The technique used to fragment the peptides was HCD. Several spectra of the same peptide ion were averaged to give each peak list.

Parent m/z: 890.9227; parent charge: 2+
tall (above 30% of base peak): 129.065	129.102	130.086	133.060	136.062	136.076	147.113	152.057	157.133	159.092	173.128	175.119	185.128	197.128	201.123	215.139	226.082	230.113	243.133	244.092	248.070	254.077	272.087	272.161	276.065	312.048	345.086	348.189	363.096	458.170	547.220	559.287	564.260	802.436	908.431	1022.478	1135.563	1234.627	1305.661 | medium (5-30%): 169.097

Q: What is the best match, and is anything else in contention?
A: N[Deamidated]C[Carbamidomethyl]SLAVLNSGSLTDNSK - almost certain, 99%

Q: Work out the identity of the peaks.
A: 129.102 (y1-H2O); 130.086 (y1-NH3); 147.113 (y1); 248.070 (a2); 272.161 (int SLA); 276.065 (b2); 345.086 (b3-H2O); 348.189 (y3); 363.096 (b3); 458.170 (b4-H2O); 547.220 (b5); 564.260 (y5); 908.431 (y9); 1022.478 (y10); 1135.563 (y11); 1234.627 (y12); 1305.661 (y13)